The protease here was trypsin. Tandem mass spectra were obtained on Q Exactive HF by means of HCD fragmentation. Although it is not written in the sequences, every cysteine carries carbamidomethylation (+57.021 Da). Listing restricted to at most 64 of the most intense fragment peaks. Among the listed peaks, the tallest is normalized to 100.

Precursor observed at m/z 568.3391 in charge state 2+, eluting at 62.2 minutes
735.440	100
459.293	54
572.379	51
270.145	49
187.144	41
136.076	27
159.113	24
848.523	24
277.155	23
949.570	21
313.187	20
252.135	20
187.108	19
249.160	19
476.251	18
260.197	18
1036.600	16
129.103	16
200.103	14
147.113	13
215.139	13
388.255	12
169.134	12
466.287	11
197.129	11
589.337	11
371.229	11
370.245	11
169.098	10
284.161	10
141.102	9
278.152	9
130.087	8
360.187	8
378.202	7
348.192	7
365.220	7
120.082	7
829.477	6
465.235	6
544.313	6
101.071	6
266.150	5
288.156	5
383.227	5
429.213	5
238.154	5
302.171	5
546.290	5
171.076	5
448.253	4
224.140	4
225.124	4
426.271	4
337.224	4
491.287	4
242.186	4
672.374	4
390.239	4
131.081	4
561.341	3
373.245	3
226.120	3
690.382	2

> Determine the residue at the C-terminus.
K = lysine.

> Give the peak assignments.
147.113 -> y1 +K, 260.197 -> y2 +I, 388.255 -> y3 +Q, 459.293 -> y4 +A, 572.379 -> y5 +I, 735.440 -> y6 +Y, 848.523 -> y7 +L, 949.570 -> y8 +T, 1036.600 -> y9 +S, 187.108 -> b2 +VS, 288.156 -> b3 +T, 129.103 -> y1-H2O, 130.087 -> y1-NH3, 242.186 -> y2-H2O, 370.245 -> y3-H2O, 371.229 -> y3-NH3, 466.287 -> y8-H2O^2, 169.098 -> b2-H2O, 270.145 -> b3-H2O, 383.227 -> b4-H2O, 546.290 -> b5-H2O, 159.113 -> a2, 187.144 -> int(TL-CO), 197.129 -> int(TL-H2O), 200.103 -> int(AQ), 215.139 -> int(TL), 249.160 -> int(LY-CO), 277.155 -> int(LY), 284.161 -> int(STL-H2O), 302.171 -> int(STL), 313.187 -> int(IAQ), 348.192 -> int(YIA), 378.202 -> int(TLY), 390.239 -> int(LYI), 426.271 -> int(IAQI), 465.235 -> int(STLY), 476.251 -> int(YIAQ), 491.287 -> int(TLYI), 101.071 -> imm Q, 136.076 -> imm Y

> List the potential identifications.
VSTLYIAQIK
Conf.: 99%

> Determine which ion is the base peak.
m/z 735.440 is labelled y6, which refers to the last 6 residues (YIAQIK), charge 1+.

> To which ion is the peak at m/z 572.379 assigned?
Ion: y5. m/z: 572.379. Corresponds to the last 5 residues (IAQIK), charge 1+.

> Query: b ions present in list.
b2 and b3.